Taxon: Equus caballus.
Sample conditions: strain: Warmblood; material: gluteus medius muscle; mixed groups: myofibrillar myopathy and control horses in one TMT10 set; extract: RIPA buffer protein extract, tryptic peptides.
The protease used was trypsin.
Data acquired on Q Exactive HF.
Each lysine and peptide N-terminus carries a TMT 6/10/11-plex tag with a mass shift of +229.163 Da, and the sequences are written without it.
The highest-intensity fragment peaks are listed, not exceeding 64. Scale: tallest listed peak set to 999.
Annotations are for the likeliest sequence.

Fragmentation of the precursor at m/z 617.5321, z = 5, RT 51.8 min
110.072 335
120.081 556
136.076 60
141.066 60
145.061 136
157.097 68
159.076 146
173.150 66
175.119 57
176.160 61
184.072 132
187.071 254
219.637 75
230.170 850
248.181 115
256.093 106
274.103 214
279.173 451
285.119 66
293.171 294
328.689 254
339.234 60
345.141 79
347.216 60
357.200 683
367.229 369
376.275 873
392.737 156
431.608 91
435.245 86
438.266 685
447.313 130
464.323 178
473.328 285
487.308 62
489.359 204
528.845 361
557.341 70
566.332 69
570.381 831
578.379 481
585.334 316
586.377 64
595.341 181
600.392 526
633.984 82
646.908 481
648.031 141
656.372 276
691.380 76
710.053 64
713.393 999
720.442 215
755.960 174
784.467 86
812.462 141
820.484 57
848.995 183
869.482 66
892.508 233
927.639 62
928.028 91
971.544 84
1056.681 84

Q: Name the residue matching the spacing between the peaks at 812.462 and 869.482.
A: The separation is 57.020, consistent with glycine (G) at residue mass 57.021.

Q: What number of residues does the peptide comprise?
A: The peptide is 24 residues long.

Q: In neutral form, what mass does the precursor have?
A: 3082.624 Da, found by subtracting 1.00728 from the m/z and multiplying the difference by 5.

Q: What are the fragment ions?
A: 376.275 y1; 473.328 y2; 570.381 y3; 927.639 y4; 464.323 y4++; 1056.681 y5; 528.845 y5++; 578.379 y6++; 646.908 y7++; 431.608 y7+++; 720.442 y8++; 755.960 y9++; 820.484 y10++; 848.995 y11++; 566.332 y11+++; 892.508 y12++; 595.341 y12+++; 928.028 y13++; 971.544 y14++; 648.031 y14+++; 710.053 y16+++; 367.229 b1; 438.266 b2; 219.637 b2++; 585.334 b3; 293.171 b3++; 656.372 b4; 328.689 b4++; 713.393 b5; 357.200 b5++; 812.462 b6; 869.482 b7; 435.245 b7++; 339.234 a1; 557.341 a3; 784.467 a6; 141.066 SA-H2O internal; 145.061 GS internal; 157.097 GV internal; 159.076 SA internal; 187.071 GE internal; 256.093 SGE-H2O internal; 274.103 SGE internal; 345.141 GESA internal; 487.308 EK internal; 586.377 VEK internal; 110.072 imm H; 120.081 imm F; 230.170 whole tag

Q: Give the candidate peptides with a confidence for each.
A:
- HAFAGVGSGESASGEAFHVEKPPK	almost certain, 99%

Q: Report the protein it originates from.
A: Alpha-2-HS-glycoprotein (AHSG, A0A5F5Q0V8), residues 314 to 337.

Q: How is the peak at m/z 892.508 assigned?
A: m/z 892.508 is y12++: the last 12 residues (SGEAFHVEKPPK), charge 2+.

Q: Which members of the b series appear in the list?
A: b1, b2, b3, b4, b5, b6 and b7.